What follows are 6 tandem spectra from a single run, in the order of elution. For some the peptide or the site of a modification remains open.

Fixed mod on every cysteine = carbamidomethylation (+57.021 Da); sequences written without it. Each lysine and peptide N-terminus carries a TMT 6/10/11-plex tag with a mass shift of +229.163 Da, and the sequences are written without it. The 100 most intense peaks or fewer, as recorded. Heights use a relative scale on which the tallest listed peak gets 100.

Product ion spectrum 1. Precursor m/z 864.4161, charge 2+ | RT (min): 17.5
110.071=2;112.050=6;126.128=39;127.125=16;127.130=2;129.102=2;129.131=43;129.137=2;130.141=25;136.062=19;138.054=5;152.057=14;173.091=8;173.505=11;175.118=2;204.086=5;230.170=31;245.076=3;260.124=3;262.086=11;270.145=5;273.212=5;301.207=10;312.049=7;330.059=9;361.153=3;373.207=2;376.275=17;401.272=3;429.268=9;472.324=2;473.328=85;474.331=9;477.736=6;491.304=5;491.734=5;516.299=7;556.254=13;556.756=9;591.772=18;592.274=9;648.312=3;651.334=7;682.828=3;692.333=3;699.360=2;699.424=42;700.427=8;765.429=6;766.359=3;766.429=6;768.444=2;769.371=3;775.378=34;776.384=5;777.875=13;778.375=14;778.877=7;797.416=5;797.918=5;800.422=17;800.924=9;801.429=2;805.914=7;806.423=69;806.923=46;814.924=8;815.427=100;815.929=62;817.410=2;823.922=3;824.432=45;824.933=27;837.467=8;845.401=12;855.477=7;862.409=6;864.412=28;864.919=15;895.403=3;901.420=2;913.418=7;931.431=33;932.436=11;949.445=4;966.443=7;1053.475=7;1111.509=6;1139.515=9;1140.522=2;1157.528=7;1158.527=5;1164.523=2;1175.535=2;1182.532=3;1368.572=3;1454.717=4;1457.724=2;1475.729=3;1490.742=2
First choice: AQSGSDSS(+79.97)PEPK (confidence 98%)
Mods: phosphorylation on S8 | Calculated monoisotopic mass: 1726.8181 Da | Explained intensity: 53% | Organism: Homo sapiens | Observed mass: 1726.818 Da | Residues whose order the peaks leave open: G4-D6, P9-E10
Fragment ions: 126.13 tag reporter, 127.13 tag reporter, 127.13 tag reporter, 129.13 tag reporter, 129.14 tag reporter, 130.14 tag reporter, 230.17 intact tag, 273.21 a1+, 301.21 b1+, 376.28 y1+, 401.27 a2+, 429.27 b2+, 473.33 y2+, 474.33 y2+ isotope, 516.30 b3+, 699.42 y4+, 700.43 y4+ isotope, 768.44 y5-H3PO4+, 775.38 b6+, 776.38 b6+ isotope, 815.43 parent-H3PO4++, 815.93 parent-H3PO4++ isotope, 855.48 y6-H3PO4+, 862.41 b7+, 864.41 parent++, 864.92 parent++ isotope, 931.43 b8-H3PO4+, 932.44 b8-H3PO4+ isotope, 1157.53 b10-H3PO4+, 1158.53 b10-H3PO4+ isotope

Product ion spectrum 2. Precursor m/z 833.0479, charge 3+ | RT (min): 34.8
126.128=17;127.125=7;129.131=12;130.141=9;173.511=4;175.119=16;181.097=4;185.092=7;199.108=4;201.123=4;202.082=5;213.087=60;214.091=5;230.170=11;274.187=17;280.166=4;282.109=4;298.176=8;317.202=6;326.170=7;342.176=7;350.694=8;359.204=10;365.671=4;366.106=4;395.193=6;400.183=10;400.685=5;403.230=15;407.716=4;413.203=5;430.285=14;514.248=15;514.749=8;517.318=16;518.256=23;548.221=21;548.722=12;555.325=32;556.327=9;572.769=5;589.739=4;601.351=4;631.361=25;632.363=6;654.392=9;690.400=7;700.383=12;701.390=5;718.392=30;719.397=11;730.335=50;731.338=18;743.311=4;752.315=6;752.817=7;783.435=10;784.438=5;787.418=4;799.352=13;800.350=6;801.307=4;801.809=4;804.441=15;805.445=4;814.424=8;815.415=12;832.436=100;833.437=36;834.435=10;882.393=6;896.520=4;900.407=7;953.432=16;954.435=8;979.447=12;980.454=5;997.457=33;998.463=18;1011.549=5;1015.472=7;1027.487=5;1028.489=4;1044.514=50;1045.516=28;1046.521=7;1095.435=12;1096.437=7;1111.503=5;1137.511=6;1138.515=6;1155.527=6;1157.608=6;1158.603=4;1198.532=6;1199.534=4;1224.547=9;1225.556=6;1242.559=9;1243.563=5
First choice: SLSNSNPDISGTPTS(+79.97)PDDEVR (confidence 99%)
Mods: phosphorylation on S15 | Calculated monoisotopic mass: 2496.1220 Da | Explained intensity: 62% | Organism: Homo sapiens | Observed mass: 2496.122 Da | Residues whose order the peaks leave open: N6-D8, S10-T12, P13-S15, P16-D17
Fragment ions: 126.13 tag reporter, 127.13 tag reporter, 129.13 tag reporter, 130.14 tag reporter, 175.12 y1+, 181.10 internal-TP-H2O, 185.09 internal-PD-CO, 199.11 internal-TP, 201.12 internal-LS, 202.08 internal-SN, 213.09 internal-PD, 214.09 internal-PD isotope, 230.17 intact tag, 274.19 y2+, 317.20 b1+, 326.17 internal-PDI, 365.67 y6++, 366.11 internal-PTS(+79.97), 400.18 y7-H3PO4++, 400.69 y7-H3PO4++ isotope, 403.23 y3+, 413.20 internal-PDIS, 430.29 b2+, 517.32 b3+, 518.26 y4+, 548.22 y9++, 548.72 y9++ isotope, 589.74 y10-H2O++, 631.36 b4+, 632.36 b4+ isotope, 690.40 a5+, 700.38 b5-H2O+, 701.39 b5-H2O+ isotope, 718.39 b5+, 719.40 b5+ isotope, 730.34 y6+, 731.34 y6+ isotope, 799.35 y7-H3PO4+, 800.35 y7-H3PO4+ isotope, 814.42 b6-H2O+, 815.42 b6-NH3+, 900.41 y8-H3PO4+, 997.46 y9-H3PO4+, 998.46 y9-H3PO4+ isotope, 1027.49 b8-NH3+, 1028.49 b8-NH3+ isotope, 1044.51 b8+, 1045.52 b8+ isotope, 1046.52 b8+ 2nd isotope, 1095.44 y9+, 1096.44 y9+ isotope, 1155.53 y11-H3PO4+, 1157.61 b9+, 1158.60 b9+ isotope, 1242.56 y12-H3PO4+, 1243.56 y12-H3PO4+ isotope

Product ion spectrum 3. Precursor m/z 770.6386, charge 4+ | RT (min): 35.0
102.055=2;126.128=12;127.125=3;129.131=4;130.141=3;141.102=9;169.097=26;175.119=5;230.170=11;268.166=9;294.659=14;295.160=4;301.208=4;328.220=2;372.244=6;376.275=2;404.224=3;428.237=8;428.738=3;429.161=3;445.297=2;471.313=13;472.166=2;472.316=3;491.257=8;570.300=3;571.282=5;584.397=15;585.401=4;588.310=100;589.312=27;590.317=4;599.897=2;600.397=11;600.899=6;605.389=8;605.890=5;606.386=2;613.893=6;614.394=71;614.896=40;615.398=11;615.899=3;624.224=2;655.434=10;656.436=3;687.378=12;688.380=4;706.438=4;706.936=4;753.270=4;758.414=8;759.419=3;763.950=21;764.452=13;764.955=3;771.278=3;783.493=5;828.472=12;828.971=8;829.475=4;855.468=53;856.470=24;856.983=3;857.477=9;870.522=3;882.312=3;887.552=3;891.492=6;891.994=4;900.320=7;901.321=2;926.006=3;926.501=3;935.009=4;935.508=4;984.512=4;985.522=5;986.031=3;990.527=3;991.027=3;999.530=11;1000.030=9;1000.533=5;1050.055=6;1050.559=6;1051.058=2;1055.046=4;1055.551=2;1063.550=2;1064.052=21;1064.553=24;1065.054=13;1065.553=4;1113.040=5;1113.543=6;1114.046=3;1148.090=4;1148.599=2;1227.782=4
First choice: AAVLAQSKPSDEGS(+79.97)SEEPAVPSGTAR (confidence 80%); alternatively AAVLAQSKPSDEGSS(+79.97)EEPAVPSGTAR (confidence 15%)
Organism: Homo sapiens | Observed mass: 3078.525 Da
Fragment ions (top candidate): 102.06 Imm-E, 126.13 tag reporter, 127.13 tag reporter, 129.13 tag reporter, 130.14 tag reporter, 141.10 internal-PA-CO, 169.10 internal-PA, 175.12 y1+, 230.17 intact tag, 268.17 internal-PAV, 294.66 y6++, 295.16 y6++ isotope, 301.21 b1+, 372.24 b2+, 404.22 y4+, 428.24 y9++, 428.74 y9++ isotope, 429.16 internal-PSDE, 445.30 internal-SK, 471.31 b3+, 472.32 b3+ isotope, 491.26 y5+, 570.30 y6-H2O+, 571.28 y6-NH3+, 584.40 b4+, 585.40 b4+ isotope, 588.31 y6+, 589.31 y6+ isotope, 590.32 y6+ 2nd isotope, 605.39 b8-H2O++, 605.89 b8-H2O++ isotope, 606.39 b8-H2O++ 2nd isotope, 614.39 b8++, 614.90 b8++ isotope, 615.40 b8++ 2nd isotope, 615.90 b8++ 3rd isotope, 655.43 b5+, 656.44 b5+ isotope, 687.38 y7+, 688.38 y7+ isotope, 706.44 b10++, 706.94 b10++ isotope, 758.41 y8+, 759.42 y8+ isotope, 763.95 b11++, 764.45 b11++ isotope, 764.96 b11++ 2nd isotope, 783.49 b6+, 828.47 b12++, 828.97 b12++ isotope, 829.48 b12++ 2nd isotope, 855.47 y9+, 856.47 y9+ isotope, 856.98 b13++, 857.48 y9+ 2nd isotope, 870.52 b7+, 891.49 b14-H3PO4++, 891.99 b14-H3PO4++ isotope, 935.01 b15-H3PO4++, 935.51 b15-H3PO4++ isotope, 984.51 y10+, 985.52 y10+ isotope, 999.53 b16-H3PO4++, 1000.03 b16-H3PO4++ isotope, 1000.53 b16-H3PO4++ 2nd isotope, 1064.05 b17-H3PO4++, 1064.55 b17-H3PO4++ isotope, 1065.05 b17-H3PO4++ 2nd isotope, 1065.55 b17-H3PO4++ 3rd isotope, 1113.04 b17++, 1113.54 b17++ isotope, 1114.05 b17++ 2nd isotope, 1148.09 b19-H3PO4++, 1148.60 b19-H3PO4++ isotope, 1227.78 b8+

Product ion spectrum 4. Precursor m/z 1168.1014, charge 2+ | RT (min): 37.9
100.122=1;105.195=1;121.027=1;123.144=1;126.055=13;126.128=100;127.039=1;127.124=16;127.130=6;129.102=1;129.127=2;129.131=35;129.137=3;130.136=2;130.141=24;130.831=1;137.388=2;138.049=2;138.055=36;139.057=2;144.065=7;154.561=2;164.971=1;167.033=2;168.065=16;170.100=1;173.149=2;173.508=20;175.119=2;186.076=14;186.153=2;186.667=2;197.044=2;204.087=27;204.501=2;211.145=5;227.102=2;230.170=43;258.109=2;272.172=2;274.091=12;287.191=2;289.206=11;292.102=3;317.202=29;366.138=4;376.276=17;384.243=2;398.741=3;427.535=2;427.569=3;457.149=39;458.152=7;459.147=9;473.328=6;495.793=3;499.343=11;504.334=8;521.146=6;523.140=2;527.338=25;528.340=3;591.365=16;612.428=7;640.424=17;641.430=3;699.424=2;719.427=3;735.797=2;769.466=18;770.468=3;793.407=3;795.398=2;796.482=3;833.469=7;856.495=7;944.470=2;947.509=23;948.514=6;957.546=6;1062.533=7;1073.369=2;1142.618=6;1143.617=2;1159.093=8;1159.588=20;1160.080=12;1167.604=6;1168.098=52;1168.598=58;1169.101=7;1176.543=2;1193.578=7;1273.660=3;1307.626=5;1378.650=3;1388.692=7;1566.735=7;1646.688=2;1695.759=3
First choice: SPLIESTANMDNNQSQK (confidence 99%)
Mods: only the fixed ones | Calculated monoisotopic mass: 2334.1891 Da | Explained intensity: 69% | Organism: Homo sapiens | Observed mass: 2334.188 Da | Residues whose order the peaks leave open: P2-L3
Fragment ions: 126.13 tag reporter, 127.12 tag reporter, 127.13 tag reporter, 129.13 tag reporter, 129.13 tag reporter, 129.14 tag reporter, 130.14 tag reporter, 130.14 tag reporter, 211.15 internal-PL, 230.17 intact tag, 289.21 a1+, 317.20 b1+, 376.28 y1+, 499.34 a3+, 504.33 y2+, 527.34 b3+, 528.34 b3+ isotope, 591.37 y3+, 612.43 a4+, 640.42 b4+, 641.43 b4+ isotope, 719.43 y4+, 769.47 b5+, 770.47 b5+ isotope, 833.47 y5+, 856.50 b6+, 947.51 y6+, 948.51 y6+ isotope, 957.55 b7+, 1062.53 y7+, 1142.62 b9+, 1143.62 b9+ isotope, 1159.09 parent-H2O++, 1159.59 parent-NH3++, 1160.08 parent-NH3++ isotope, 1168.10 parent++, 1168.60 parent++ isotope, 1169.10 parent++ 2nd isotope, 1176.54 y8-NH3+, 1193.58 y8+, 1273.66 b10+, 1307.63 y9+, 1378.65 y10+, 1388.69 b11+, 1566.74 y12+, 1695.76 y13+

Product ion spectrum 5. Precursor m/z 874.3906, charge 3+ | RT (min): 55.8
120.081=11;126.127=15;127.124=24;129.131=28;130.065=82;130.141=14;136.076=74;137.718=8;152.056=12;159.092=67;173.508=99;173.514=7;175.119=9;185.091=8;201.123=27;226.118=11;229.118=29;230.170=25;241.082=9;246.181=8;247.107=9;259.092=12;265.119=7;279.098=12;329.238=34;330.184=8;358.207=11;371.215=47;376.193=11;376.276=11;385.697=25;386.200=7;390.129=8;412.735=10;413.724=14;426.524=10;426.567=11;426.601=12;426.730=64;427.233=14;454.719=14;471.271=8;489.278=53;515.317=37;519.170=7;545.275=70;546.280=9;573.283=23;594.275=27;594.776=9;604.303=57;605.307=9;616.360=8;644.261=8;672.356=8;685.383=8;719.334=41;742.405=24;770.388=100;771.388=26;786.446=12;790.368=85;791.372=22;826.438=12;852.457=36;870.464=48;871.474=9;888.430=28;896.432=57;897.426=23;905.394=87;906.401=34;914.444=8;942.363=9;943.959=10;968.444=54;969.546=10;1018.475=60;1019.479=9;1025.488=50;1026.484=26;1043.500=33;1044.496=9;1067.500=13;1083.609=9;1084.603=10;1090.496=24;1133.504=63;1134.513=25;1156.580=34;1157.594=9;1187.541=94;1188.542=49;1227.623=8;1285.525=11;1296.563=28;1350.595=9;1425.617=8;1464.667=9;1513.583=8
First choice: VWTS(+79.97)GQVEEYDLDADDINSR (confidence 95%); alternatively VWT(+79.97)SGQVEEYDLDADDINSR (confidence 5%)
Mods: phosphorylation on S4 | Calculated monoisotopic mass: 2620.1533 Da | Explained intensity: 42% | Organism: Homo sapiens | Observed mass: 2620.150 Da | Residues whose order the peaks leave open: S4-Q6, N18-S19
Fragment ions (top candidate): 126.13 tag reporter, 127.12 tag reporter, 129.13 tag reporter, 130.14 tag reporter, 136.08 Imm-Y, 159.09 Imm-W, 175.12 y1+, 230.17 intact tag, 329.24 b1+, 376.19 y3+, 471.27 y4-H2O+, 489.28 y4+, 515.32 b2+, 604.30 y5+, 605.31 y5+ isotope, 616.36 b3+, 685.38 b4-H3PO4+, 719.33 y6+, 742.41 b5-H3PO4+, 790.37 y7+, 791.37 y7+ isotope, 870.46 b6-H3PO4+, 871.47 b6-H3PO4+ isotope, 905.39 y8+, 906.40 y8+ isotope, 968.44 b6+, 1018.48 y9+, 1019.48 y9+ isotope, 1067.50 b7+, 1133.50 y10+, 1134.51 y10+ isotope, 1227.62 b9-H3PO4+, 1296.56 y11+, 1425.62 y12+

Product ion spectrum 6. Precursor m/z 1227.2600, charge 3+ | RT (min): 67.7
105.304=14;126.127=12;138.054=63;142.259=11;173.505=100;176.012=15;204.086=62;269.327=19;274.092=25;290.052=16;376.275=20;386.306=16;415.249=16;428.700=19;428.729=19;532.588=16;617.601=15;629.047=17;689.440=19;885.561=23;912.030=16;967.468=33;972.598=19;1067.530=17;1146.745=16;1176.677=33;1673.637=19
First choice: NAPPGGDEPLAETESES(+79.97)EAELAGFSPVVDVK (confidence 25%); alternatively NAPPGGDEPLAETES(+79.97)ESEAELAGFSPVVDVK (confidence 25%); alternatively NAPPGGDEPLAET(+79.97)ESESEAELAGFSPVVDVK (confidence 10%); alternatively something else (confidence 40%)
Observed mass: 3678.758 Da
Fragment ions (top candidate): 126.13 tag reporter, 376.28 y1+, 415.25 b2+, 689.44 y4+, 885.56 y6+, 967.47 b8+, 972.60 y7+, 1176.68 y9+

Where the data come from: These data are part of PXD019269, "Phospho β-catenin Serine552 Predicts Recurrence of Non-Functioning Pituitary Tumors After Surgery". The sample derives from Homo sapiens. SDS lysis of frozen tumour tissue, pooling per subgroup, trypsin digestion, TMT 4-plex labelling, basic pH RP fractionation into 12 fractions, TiO2 phosphopeptide enrichment; nanoLC-MS/MS on Orbitrap Fusion/Velos, HCD, data-dependent. Experimental condition: material: pituitary tumour tissue; clinical group: non-functioning pituitary tumour; extract: TiO2 phosphopeptide enrichment; tmt channels: non-invasive/non-recurrent (126), invasive (127, 129), recurrent (130); fraction: bRPLC fraction 8. Digestion protease: trypsin. Fragmentation: HCD.